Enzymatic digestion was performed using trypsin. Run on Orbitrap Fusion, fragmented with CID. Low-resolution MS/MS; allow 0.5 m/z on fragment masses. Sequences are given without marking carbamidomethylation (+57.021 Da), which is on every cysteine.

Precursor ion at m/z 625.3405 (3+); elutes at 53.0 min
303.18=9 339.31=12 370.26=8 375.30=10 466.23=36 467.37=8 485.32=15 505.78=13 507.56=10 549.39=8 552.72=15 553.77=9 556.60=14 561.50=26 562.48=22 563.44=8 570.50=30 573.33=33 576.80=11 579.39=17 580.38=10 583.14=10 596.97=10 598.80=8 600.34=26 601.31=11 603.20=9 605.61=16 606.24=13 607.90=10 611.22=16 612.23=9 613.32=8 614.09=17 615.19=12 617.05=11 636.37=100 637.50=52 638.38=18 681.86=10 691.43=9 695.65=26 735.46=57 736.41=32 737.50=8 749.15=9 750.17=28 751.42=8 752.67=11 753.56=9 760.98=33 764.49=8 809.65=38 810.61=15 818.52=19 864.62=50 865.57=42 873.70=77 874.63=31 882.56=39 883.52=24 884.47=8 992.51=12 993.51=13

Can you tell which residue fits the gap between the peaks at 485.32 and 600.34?
Delta = 115.02; match: aspartate (D) (residue mass 115.03).

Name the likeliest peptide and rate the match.
KQIDDYTKFVGIYGAR
Chance of being right: 99%
Next best: none found

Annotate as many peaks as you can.
y3 303.18 | b3 370.26 | y4 466.23 | b4 485.32 | y9^2 505.78 | y10^2 556.60 | b9^2 570.50 | y5 579.39 | b5 600.34 | b5 isotope 601.31 | y6 636.37 | y6 isotope 637.50 | y12^2 695.65 | y7 735.46 | y7 isotope 736.41 | y14^2 809.65 | y15^2 873.70 | y8 882.56 | y8 isotope 883.52 | b8 992.51

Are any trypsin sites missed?
Number missed: 2, directly after K1 and K8.

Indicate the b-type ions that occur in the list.
b3, b4, b5, b8 and b9.

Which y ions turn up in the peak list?
y3, y4, y5, y6, y7, y8, y9, y10, y12, y14 and y15.

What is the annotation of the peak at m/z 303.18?
It is y3 at m/z 303.18: the last 3 residues (GAR), charge 1+.